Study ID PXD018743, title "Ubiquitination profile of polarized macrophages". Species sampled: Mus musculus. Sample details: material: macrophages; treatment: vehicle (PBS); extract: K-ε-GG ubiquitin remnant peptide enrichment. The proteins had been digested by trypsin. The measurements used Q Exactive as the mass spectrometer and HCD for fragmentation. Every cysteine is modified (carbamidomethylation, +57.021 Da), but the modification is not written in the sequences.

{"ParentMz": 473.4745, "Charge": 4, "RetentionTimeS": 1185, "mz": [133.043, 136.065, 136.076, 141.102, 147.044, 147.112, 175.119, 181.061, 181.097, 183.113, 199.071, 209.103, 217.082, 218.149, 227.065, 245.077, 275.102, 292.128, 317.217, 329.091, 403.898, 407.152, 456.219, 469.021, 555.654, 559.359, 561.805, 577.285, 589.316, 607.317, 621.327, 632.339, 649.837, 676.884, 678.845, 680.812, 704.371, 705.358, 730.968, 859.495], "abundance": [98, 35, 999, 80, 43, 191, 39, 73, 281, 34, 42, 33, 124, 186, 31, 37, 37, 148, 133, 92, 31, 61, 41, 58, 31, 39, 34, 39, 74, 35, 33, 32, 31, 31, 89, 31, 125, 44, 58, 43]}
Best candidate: YQDECQAHTQAK(gg)VAK - 99%
Mods: a diglycine remnant of ubiquitin on K12; Elemental formula: C78H123N25O28S; Calculated mass: 1889.8690 Da; Error: -0.1 ppm; Intensity explained: 58%; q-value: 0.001; Protein: Ubinuclein-1 (Ubn1, Q4G0F8); Protein positions: 463-477; Taxon: Mus musculus; Measured neutral mass: 1889.869 Da
Explained peaks: 136.076 [immonium Y] | 147.112 [y1] | 218.149 [y2] | 292.128 [b2] | 317.217 [y3] | 217.082 [int DE-CO] | 133.043 [immonium C(cam)] | 407.152 [b3] | 859.495 [y7] | 559.359 [y4] | 275.102 [b2-NH3] | 245.077 [int DE] | 209.103 [int AH] | 227.065 [int DE-H2O]